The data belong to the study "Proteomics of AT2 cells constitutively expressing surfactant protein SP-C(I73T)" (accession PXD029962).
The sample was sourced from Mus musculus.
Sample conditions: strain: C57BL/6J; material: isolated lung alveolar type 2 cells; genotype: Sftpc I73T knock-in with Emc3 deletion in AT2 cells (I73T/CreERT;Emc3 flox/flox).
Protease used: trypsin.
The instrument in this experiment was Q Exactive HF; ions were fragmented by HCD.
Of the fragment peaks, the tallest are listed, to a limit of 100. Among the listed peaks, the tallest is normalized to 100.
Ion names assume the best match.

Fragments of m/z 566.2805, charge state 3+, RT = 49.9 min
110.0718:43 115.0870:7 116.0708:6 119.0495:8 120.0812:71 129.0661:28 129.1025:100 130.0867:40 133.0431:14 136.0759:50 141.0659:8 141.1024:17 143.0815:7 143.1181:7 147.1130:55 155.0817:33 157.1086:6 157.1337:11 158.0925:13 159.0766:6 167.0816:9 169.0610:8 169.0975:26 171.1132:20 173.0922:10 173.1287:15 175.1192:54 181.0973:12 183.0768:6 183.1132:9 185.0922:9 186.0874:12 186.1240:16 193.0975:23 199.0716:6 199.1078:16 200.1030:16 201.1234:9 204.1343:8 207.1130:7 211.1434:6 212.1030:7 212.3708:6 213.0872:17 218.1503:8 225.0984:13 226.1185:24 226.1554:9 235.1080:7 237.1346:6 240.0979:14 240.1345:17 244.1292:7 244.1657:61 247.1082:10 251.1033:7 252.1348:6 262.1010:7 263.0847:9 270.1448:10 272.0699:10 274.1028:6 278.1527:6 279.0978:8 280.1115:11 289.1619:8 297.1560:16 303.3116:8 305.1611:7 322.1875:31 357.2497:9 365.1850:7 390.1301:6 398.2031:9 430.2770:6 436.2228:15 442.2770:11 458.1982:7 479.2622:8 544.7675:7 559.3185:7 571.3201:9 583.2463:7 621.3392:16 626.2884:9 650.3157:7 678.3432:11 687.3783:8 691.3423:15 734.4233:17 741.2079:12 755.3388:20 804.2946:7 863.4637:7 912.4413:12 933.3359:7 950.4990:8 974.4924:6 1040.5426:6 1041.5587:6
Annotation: 147.1130 y1 +K, 278.1527 y2 +M, 365.1850 y3 +S, 436.2228 y4 +A, 621.3392 y5 +K[+57.0215], 734.4233 y6 +L, 863.4637 y7 +E, 950.4990 y8 +S, 650.3157 y11^2+ +YDA, 199.1078 b2 +TP, 270.1448 b3 +A, 398.2031 b4 +Q, 129.1025 y1-18, 130.0867 y1-17, 181.0973 b2-18, 252.1348 b3-18, 171.1132 a2, 274.1028 internal-DAS, 297.1560 internal-PAQ, 136.0759 imm. Y
Proposed sequence: TPAQYDASELK[+57.0215]ASMK
Reliability: fairly confident, 90%
Bonds covered: 11 of 14; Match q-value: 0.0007; Protein: Annexin A2 (Anxa2, P07356); Location: 105-119; Observed mass: 1695.820 Da